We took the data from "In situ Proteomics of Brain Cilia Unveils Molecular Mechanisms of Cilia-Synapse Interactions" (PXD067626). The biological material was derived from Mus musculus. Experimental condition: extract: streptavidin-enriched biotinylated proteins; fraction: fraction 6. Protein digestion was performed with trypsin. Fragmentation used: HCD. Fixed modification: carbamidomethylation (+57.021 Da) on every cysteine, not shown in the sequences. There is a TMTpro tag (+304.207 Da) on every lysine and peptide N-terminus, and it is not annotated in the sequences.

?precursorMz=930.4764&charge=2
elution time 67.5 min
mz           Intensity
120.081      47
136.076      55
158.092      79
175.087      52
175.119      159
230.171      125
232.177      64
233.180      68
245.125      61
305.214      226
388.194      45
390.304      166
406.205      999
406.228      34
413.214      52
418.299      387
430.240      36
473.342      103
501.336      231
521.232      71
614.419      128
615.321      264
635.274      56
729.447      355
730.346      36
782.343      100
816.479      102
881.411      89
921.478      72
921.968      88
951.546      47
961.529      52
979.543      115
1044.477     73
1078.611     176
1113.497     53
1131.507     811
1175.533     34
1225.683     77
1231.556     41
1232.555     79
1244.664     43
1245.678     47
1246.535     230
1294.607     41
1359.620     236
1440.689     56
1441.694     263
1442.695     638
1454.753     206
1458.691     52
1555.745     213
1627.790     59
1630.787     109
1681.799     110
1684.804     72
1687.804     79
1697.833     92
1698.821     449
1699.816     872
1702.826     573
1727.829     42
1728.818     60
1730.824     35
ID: PVLDSYVFNDGSSR, secure
Modifications: only the fixed ones
Calculated monoisotopic mass: 1858.9386 Da
Error: -0.2 ppm
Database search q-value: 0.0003
Protein: Tumor susceptibility gene 101 protein (Tsg101, Q61187)
Position in protein: 37-50
Taxon: Mus musculus
Ion assignments: 120.081 imm(F), 136.076 imm(Y), 158.092 y1-NH3, 175.119 y1, 245.125 y2-NH3, 305.214 intact tag, 388.194 y4-H2O, 406.205 y4, 473.342 a2, 501.336 b2, 521.232 y5, 614.419 b3, 635.274 y6, 729.447 b4, 782.343 y7, 816.479 b5, 881.411 y8, 921.478 prec-H2O(2+), 921.968 prec-NH3(2+), 951.546 a6, 961.529 b6-H2O, 979.543 b6, 1044.477 y9, 1078.611 b7, 1113.497 y10-H2O, 1131.507 y10, 1225.683 b8, 1246.535 y11, 1359.620 y12, 1440.689 y13-H2O, 1454.753 b10, 1458.691 y13